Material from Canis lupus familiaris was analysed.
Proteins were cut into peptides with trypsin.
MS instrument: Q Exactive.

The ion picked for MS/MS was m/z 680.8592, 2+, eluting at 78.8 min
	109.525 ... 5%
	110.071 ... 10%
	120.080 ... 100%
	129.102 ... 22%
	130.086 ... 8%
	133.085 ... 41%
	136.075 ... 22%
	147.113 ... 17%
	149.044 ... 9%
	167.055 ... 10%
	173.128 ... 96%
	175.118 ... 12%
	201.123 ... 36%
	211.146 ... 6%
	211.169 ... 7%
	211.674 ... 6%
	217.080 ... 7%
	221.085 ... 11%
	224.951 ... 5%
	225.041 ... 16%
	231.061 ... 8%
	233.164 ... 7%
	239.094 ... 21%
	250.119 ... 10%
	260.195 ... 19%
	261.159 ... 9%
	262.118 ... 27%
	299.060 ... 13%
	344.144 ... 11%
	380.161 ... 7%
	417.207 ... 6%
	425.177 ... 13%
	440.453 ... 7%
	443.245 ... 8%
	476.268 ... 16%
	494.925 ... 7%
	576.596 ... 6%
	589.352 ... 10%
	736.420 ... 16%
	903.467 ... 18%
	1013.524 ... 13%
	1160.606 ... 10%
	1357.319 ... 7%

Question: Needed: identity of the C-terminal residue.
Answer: Lysine, symbol K.

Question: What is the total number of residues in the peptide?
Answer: A total of 11 residues.

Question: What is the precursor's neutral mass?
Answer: The expression (m/z − 1.00728) × 2 evaluates to 1359.704 Da.

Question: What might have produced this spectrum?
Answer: SLFNYFLTDLK (99%)

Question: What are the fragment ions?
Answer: immonium F 120.08, y(1)-H2O 129.10, y(1)-NH3 130.09, immonium Y 136.08, y(1) 147.11, a(2) 173.13, b(2) 201.12, internal TD 217.08, internal LF-CO 233.16, y(2) 260.20, internal LF 261.16, internal FN 262.12, internal FNY 425.18, internal LTDL 443.25, y(4) 476.27, y(5) 589.35, y(6) 736.42, y(8) 1013.52

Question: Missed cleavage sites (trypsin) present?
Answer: Zero missed sites.

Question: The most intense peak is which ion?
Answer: The peak at m/z 120.080 belongs to immonium F, i.e. the immonium ion of phenylalanine.

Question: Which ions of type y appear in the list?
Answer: y1, y2, y4, y5, y6 and y8.

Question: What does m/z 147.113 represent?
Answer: m/z: 147.113 | Ion: y(1) | Description: the last residue (K), charge 1+